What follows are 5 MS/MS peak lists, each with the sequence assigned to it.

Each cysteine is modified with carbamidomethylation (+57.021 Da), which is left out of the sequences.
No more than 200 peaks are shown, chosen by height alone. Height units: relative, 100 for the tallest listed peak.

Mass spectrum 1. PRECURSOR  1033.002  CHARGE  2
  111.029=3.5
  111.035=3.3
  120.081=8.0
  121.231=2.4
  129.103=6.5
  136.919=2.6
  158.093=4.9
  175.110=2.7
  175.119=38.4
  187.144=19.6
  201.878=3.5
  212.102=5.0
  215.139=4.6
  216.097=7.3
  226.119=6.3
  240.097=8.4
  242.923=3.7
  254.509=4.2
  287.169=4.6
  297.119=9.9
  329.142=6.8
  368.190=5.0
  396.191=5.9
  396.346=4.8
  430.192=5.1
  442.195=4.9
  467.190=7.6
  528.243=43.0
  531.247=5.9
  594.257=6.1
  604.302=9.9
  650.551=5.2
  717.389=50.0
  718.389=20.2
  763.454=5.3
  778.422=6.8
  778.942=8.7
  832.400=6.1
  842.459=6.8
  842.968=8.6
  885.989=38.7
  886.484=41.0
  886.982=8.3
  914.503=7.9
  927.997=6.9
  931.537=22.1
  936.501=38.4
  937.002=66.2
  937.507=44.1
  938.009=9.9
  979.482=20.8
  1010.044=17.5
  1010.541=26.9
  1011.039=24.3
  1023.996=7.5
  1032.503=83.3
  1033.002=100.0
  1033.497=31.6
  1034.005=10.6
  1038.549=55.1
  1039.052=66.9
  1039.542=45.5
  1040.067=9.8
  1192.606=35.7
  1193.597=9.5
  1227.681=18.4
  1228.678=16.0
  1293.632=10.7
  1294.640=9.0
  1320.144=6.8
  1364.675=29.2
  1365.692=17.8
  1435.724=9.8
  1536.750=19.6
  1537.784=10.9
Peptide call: [Acetyl]-GTGGVDTAATGGVFDISNLDR
Est. probability: 0.90
Next best: n/a
Formula: C86H137N25O34; Monoisotopic mass: 2063.9760 Da; Bond coverage: 10 of 20; Stretches of unproven order: G1-D6, G11-V13, S17-D20
Assignments:
imm. F 120.08
y1-NH3 158.09
y1 175.12
internal-TGG 216.10
b3-H2O 240.10
b4-H2O 297.12
internal-GGVD 329.14
b5-H2O 396.19
internal-DISN 430.19
y5 604.30
y6 717.39
y6+i 718.39
y7 832.40
y8 979.48
prec-H2O^2 1024.00
y11 1192.61
y12 1293.63
y12+i 1294.64
y13 1364.68
y14 1435.72
y15 1536.75

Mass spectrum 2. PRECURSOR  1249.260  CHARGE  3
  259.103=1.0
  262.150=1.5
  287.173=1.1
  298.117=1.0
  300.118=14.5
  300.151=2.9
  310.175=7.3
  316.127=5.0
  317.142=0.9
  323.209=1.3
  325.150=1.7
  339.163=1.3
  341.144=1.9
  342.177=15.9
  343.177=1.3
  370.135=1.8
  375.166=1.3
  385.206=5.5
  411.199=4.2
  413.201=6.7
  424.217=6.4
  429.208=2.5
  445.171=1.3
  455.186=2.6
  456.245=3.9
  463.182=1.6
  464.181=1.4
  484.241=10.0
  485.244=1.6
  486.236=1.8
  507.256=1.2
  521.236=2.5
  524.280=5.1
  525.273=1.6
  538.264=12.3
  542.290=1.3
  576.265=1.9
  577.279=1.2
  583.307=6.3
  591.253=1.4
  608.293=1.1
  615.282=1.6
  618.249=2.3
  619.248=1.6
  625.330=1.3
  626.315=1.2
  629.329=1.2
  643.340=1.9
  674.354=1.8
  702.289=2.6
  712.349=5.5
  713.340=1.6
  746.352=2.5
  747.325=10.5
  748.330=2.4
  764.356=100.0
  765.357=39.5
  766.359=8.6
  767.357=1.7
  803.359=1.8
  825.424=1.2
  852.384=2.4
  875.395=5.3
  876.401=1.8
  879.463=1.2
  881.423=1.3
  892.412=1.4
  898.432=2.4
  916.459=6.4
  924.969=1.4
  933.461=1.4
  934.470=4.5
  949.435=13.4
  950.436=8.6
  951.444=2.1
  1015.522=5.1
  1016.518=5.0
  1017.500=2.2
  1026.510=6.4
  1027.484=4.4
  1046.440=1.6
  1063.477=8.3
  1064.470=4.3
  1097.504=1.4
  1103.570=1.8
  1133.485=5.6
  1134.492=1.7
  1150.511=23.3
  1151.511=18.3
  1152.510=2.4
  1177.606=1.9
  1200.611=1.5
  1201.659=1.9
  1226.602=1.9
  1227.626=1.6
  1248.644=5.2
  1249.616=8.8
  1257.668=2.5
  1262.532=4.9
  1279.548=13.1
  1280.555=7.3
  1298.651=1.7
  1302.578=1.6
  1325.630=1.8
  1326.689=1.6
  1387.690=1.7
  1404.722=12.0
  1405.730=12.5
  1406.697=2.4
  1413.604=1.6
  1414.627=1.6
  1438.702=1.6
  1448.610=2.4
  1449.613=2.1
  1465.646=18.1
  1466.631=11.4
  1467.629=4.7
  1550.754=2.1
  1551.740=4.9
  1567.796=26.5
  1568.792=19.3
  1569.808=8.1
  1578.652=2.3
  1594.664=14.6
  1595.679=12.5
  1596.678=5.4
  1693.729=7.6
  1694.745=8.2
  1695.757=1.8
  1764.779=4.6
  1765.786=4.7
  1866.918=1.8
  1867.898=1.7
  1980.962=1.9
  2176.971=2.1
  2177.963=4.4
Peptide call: NQVSLTCLVK[Carbamyl]GFYPSDISVEWESNGQPENNYK
Est. probability: 0.90
Next best: n/a
Formula: C164H245N43O56S; Monoisotopic mass: 3744.7366 Da; Bond coverage: 19 of 31; Stretches of unproven order: N1-V3, K10-S18, P27-E28, Y31-K32
Assignments:
internal-SNG 259.10
internal-EW-H2O 298.12
internal-PSD 300.12
y2 310.18
internal-EW 316.13
b3-NH3 325.15
internal-PEN 341.14
b3 342.18
b3+i 343.18
internal-LTC 375.17
b4-H2O 411.20
internal-PSDI 413.20
y3 424.22
b4 429.21
internal-EWE 445.17
internal-PENN 455.19
internal-YPSD 463.18
y4-NH3 521.24
b5-H2O 524.28
y4 538.26
b5 542.29
internal-PENNY 618.25
internal-PENNY+i 619.25
b6-H2O 625.33
b6-NH3 626.32
b6 643.34
y6-H2O 746.35
y6-NH3 747.33
y6-NH3+i 748.33
y6 764.36
y6+i 765.36
y6+2i 766.36
y6+3i 767.36
b7 803.36
y7-NH3 875.40
y7-NH3+i 876.40
y7 892.41
b8-H2O 898.43
b8 916.46
y8 949.44
y8+i 950.44
y8+2i 951.44
b9 1015.52
b9+i 1016.52
y9-NH3 1046.44
y9 1063.48
y10-NH3 1133.49
y10-NH3+i 1134.49
y10 1150.51
y10+i 1151.51
y10+2i 1152.51
b11-NH3 1226.60
y11-NH3 1262.53
y11 1279.55
y11+i 1280.56
y12-NH3 1448.61
y12-NH3+i 1449.61
y12 1465.65
y13 1594.66
y13+i 1595.68
y13+2i 1596.68
y14 1693.73
y14+i 1694.75
y14+2i 1695.76

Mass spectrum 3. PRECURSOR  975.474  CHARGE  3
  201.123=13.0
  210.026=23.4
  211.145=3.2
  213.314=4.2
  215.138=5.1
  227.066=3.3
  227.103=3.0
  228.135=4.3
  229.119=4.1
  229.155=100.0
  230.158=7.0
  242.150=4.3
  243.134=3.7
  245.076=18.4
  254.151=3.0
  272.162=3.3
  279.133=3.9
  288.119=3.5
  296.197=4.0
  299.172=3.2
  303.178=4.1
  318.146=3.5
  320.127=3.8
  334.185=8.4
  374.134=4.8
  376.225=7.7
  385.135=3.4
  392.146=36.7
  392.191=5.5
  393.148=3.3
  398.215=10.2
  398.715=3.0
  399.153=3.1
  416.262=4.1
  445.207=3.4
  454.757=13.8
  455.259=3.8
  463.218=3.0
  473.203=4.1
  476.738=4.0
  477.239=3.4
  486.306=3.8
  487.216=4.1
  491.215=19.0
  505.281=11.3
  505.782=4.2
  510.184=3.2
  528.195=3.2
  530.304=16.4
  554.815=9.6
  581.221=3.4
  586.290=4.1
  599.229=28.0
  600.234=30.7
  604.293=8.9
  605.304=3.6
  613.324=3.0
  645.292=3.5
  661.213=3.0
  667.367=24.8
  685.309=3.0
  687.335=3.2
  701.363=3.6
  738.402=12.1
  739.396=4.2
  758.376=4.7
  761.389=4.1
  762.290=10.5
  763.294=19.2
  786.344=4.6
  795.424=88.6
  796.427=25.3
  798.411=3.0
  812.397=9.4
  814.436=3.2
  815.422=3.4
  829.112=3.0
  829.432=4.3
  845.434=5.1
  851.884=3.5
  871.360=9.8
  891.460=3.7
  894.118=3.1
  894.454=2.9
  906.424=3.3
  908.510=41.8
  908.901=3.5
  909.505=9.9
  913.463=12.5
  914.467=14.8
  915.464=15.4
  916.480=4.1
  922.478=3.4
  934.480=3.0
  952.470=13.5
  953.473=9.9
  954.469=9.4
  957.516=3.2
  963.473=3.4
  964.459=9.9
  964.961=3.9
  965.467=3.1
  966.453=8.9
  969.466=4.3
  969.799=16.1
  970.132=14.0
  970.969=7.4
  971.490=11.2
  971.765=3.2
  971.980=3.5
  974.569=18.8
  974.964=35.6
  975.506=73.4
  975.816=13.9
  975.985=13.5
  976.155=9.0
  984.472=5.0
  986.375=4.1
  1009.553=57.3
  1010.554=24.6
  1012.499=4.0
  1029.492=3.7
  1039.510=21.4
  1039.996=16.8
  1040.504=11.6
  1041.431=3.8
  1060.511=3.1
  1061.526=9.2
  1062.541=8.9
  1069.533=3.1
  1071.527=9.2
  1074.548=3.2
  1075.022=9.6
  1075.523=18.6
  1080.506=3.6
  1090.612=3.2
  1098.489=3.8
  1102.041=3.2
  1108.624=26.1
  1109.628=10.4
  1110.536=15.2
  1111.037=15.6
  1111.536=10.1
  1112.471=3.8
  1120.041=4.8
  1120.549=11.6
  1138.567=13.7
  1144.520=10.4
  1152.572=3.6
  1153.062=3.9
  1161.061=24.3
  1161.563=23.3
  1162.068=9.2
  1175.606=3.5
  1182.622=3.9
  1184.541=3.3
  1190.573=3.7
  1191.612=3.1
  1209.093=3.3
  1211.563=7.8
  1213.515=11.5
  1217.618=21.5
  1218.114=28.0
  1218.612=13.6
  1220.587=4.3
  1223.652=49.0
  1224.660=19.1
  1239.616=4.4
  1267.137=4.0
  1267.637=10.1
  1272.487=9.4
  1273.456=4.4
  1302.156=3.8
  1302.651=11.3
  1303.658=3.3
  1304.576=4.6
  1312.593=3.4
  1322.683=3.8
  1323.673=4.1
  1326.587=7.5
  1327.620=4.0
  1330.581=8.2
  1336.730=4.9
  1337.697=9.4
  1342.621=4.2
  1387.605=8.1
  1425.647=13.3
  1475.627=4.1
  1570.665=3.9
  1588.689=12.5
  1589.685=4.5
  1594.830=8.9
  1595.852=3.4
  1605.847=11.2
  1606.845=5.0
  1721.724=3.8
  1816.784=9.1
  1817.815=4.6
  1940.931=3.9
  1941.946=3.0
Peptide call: EDFVLTAAHCWGSNIN[Deamidated]VTLGAHNIQR
Est. probability: 0.99
Next best: n/a
Formula: C127H194N38O40S; Monoisotopic mass: 2923.4035 Da; Bond coverage: 22 of 25; Stretches of unproven order: E1-D2, S13-N14, Q25-R26
Assignments:
internal-VT 201.12
internal-LT 215.14
b2-H2O 227.07
internal-NI 228.14
internal-IN[Deamidated] 229.12
internal-IQ 242.15
b2 245.08
internal-TLG-H2O 254.15
internal-TLG 272.16
y2 303.18
y5^2 334.19
b3-H2O 374.13
b3 392.15
b3+i 393.15
y7^2 398.22
y7^2+i 398.72
y3 416.26
y8^2 454.76
y8^2+i 455.26
a4 463.22
b4-H2O 473.20
b4 491.22
y9^2 505.28
y9^2+i 505.78
y4 530.30
y10^2 554.82
b5-H2O 586.29
b5 604.29
y5 667.37
b12-H2O^2 685.31
b6-H2O 687.34
y6 738.40
b7-H2O 758.38
b14-NH3^2 786.34
y7 795.42
y7+i 796.43
y24^3 894.12
y24^3+i 894.45
y8 908.51
b16^2 908.90
y8+i 909.51
prec-H2O^3 969.47
prec-NH3^3 969.80
prec-NH3^3+i 970.13
y17^2 970.97
b9 984.47
y9 1009.55
y9+i 1010.55
y18^2 1039.51
y19^2 1075.02
y19^2+i 1075.52
y10-H2O 1090.61
y20-NH3^2 1102.04
y10 1108.62
y10+i 1109.63
y20^2 1110.54
y20^2+i 1111.04
y20^2+2i 1111.54
b10 1144.52
y21^2 1161.06
y21^2+i 1161.56
y21^2+2i 1162.07
y22-NH3^2 1209.09
y22^2 1217.62
y22^2+i 1218.11
y22^2+2i 1218.61
y11 1223.65
y11+i 1224.66
y23^2 1267.14
y23^2+i 1267.64
b11-H2O 1312.59
b11 1330.58
y12 1336.73
b12 1387.61
b14-H2O 1570.67
b14 1588.69
b14+i 1589.69
y15 1594.83
b16 1816.78
y17 1940.93
y17+i 1941.95

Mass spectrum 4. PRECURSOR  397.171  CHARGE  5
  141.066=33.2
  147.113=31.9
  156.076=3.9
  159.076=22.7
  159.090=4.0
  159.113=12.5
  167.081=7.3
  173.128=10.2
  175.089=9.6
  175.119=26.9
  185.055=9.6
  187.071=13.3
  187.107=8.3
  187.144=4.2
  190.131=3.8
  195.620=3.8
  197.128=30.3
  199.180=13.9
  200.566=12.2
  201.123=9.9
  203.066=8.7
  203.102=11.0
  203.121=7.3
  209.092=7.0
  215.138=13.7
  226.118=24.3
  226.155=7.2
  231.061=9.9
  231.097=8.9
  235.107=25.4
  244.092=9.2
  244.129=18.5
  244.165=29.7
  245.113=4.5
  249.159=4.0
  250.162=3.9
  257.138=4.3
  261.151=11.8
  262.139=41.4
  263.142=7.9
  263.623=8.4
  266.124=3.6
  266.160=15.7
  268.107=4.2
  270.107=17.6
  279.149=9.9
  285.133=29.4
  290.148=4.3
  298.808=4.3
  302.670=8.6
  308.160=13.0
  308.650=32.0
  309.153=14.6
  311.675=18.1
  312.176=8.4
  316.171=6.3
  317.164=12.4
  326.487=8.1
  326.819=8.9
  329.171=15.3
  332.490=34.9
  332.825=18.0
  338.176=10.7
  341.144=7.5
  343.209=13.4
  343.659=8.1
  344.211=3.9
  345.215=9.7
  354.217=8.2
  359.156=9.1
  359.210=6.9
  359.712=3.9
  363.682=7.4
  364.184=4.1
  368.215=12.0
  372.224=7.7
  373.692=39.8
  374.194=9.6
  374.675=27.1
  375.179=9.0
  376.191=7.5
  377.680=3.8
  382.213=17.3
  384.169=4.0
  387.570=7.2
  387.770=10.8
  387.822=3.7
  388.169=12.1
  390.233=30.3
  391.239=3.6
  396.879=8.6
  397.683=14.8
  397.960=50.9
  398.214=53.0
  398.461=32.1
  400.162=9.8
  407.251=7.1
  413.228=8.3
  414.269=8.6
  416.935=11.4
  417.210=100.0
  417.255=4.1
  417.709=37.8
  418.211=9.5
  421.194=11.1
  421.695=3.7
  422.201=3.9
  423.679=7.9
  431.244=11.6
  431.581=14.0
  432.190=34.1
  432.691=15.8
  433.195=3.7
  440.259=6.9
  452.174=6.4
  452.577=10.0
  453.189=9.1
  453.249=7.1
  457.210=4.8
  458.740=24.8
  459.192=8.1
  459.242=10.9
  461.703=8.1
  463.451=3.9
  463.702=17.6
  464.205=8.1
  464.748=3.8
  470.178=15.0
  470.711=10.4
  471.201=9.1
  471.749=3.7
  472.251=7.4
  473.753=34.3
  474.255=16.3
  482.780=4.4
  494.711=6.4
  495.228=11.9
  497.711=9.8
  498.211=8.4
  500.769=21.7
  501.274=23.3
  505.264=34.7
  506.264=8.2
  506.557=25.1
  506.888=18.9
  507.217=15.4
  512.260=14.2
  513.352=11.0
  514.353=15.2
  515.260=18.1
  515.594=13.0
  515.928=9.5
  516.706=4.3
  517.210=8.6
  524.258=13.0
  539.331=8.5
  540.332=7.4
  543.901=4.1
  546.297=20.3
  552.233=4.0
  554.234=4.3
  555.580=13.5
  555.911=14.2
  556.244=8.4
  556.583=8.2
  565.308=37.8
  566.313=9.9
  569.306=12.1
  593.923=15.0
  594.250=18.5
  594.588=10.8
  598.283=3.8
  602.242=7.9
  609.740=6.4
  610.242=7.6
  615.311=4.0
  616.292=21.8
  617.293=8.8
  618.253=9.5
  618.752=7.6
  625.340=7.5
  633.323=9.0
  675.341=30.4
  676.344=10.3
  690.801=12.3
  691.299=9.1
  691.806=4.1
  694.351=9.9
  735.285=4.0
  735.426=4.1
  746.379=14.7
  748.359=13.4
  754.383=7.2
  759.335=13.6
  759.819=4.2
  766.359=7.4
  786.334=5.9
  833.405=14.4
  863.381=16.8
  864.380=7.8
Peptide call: MADFHKEEMDDQDKDK
Est. probability: 0.99
Next best: n/a
Formula: C81H124N22O32S2; Monoisotopic mass: 1980.8193 Da; Bond coverage: 12 of 15; Stretches of unproven order: M1-A2, K6-E8
Assignments:
y1 147.11
a2 175.09
y3-NH3^2 187.11
y3^2 195.62
y2-H2O 244.13
y2-NH3 245.11
y2 262.14
y2+i 263.14
y5-H2O^2 308.16
y5-NH3^2 308.65
y5-NH3^2+i 309.15
y5^2 317.16
internal-DKD 359.16
y3-H2O 372.22
y6^2 374.68
y6^2+i 375.18
y3 390.23
y3+i 391.24
internal-DFH 400.16
internal-FHK 413.23
b7-H2O^2 421.19
b7-H2O^2+i 421.70
y7-NH3^2 423.68
y7^2 432.19
y7^2+i 432.69
y7^2+2i 433.20
internal-ADFH 471.20
b8^2 494.71
y8^2 497.71
y8^2+i 498.21
y4 505.26
y4+i 506.26
y12^3 506.56
y12^3+i 506.89
y13^3 555.58
y13^3+i 555.91
y13^3+2i 556.24
y13^3+3i 556.58
y14^3 593.92
b5 602.24
y5-H2O 615.31
y5-NH3 616.29
y5-NH3+i 617.29
y5 633.32
y11^2 690.80
y11^2+i 691.30
y11^2+2i 691.81
y6 748.36
y12^2 759.34
y7 863.38
y7+i 864.38

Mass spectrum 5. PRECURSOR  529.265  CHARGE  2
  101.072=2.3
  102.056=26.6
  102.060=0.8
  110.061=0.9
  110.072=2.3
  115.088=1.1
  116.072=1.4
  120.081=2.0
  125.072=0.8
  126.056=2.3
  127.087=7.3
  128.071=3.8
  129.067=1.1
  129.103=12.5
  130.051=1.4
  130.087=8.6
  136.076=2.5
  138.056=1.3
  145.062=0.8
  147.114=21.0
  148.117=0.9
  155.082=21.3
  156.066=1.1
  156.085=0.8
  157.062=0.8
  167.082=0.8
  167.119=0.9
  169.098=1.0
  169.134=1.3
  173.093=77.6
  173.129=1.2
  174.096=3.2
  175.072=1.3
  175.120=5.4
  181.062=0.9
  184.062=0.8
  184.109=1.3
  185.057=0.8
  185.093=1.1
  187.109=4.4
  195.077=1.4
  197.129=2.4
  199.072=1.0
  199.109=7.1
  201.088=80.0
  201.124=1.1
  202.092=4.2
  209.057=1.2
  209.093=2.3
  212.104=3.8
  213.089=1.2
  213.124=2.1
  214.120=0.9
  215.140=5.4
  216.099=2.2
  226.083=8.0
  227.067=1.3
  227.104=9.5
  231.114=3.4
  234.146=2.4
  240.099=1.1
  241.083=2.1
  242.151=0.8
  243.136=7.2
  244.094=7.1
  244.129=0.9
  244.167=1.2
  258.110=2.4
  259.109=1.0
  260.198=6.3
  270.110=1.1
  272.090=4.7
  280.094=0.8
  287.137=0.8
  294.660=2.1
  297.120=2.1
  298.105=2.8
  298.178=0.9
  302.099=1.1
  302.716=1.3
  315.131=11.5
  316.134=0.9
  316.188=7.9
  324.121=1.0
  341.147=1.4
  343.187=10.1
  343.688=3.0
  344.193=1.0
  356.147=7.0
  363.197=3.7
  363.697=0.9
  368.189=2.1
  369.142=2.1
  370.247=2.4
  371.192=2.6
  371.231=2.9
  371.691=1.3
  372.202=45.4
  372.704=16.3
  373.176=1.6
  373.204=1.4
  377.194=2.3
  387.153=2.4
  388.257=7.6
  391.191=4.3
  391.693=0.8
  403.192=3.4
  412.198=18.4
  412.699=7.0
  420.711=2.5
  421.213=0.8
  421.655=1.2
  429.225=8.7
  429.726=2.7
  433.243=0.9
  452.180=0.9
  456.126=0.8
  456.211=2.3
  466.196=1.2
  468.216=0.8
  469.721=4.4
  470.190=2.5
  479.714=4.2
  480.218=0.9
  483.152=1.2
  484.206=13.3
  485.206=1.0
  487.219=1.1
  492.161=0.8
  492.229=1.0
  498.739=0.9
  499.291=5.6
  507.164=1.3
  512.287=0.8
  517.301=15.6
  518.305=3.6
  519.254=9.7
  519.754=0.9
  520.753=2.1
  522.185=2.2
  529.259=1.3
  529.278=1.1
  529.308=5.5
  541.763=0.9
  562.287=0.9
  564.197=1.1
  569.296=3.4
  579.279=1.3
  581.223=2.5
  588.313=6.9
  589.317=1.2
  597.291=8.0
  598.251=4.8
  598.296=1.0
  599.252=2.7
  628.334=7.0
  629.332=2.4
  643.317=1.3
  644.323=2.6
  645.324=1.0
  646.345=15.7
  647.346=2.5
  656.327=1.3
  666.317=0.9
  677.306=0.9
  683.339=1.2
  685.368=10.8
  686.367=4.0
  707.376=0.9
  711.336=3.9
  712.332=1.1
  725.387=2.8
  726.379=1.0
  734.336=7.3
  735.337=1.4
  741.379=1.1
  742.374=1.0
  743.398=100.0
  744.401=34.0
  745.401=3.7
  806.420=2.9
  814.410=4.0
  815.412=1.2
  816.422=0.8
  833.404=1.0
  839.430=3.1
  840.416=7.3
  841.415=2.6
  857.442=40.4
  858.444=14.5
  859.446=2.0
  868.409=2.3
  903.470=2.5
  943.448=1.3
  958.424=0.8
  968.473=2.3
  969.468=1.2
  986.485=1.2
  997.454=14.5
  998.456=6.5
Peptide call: AENPEQ[Deamidated]QLK
Est. probability: 0.99
Next best: n/a
Formula: C44H72N12O18; Monoisotopic mass: 1056.5088 Da; Bond coverage: 8 of 8; Stretches of unproven order: none
Assignments:
imm. Q 101.07
imm. E 102.06
y1-H2O 129.10
y1-NH3 130.09
y1 147.11
y1+i 148.12
a2 173.09
a2+i 174.10
internal-NP-CO 184.11
internal-PE-CO 199.11
b2 201.09
b2+i 202.09
internal-PE-H2O 209.09
internal-NP 212.10
internal-EN-CO 216.10
internal-EN-H2O 226.08
internal-PE 227.10
internal-QL 242.15
internal-EN 244.09
internal-Q[Deamidated]Q 258.11
y2 260.20
a3 287.14
b3-H2O 297.12
b3-NH3 298.11
b3 315.13
b3+i 316.13
internal-ENP 341.15
internal-PEQ[Deamidated] 356.15
y6-H2O^2 363.20
y6-H2O^2+i 363.70
internal-EQ[Deamidated]Q-H2O 369.14
y3-H2O 370.25
internal-Q[Deamidated]QL 371.19
y3-NH3 371.23
y6^2 372.20
y6^2+i 372.70
y6^2+2i 373.20
internal-EQ[Deamidated]Q 387.15
y3 388.26
y7-NH3^2 420.71
y7-NH3^2+i 421.21
y7^2 429.23
y7^2+i 429.73
internal-ENPE 470.19
internal-PEQ[Deamidated]Q 484.21
internal-PEQ[Deamidated]Q+i 485.21
y4-H2O 499.29
y4 517.30
y4+i 518.31
prec-NH3^2 520.75
internal-PEQ[Deamidated]QL 597.29
internal-PEQ[Deamidated]QL+i 598.30
y5-H2O 628.33
y5-H2O+i 629.33
y5 646.35
y5+i 647.35
y6-H2O 725.39
y6 743.40
y6+i 744.40
y6+2i 745.40
y7-H2O 839.43
y7-NH3 840.42
y7-NH3+i 841.42
y7 857.44
y7+i 858.44
y7+2i 859.45
y8-H2O 968.47
y8-H2O+i 969.47
y8 986.49
Probably mixed in: IEEPPSTAGR (2+, m/z 528.77): y1 175.12, b2 243.14, y6 588.31, y7 685.37, y8 814.41, y9 943.45

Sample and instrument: Biological source: Homo sapiens. Proteolytic enzyme: trypsin. The spectra were recorded with HCD fragmentation.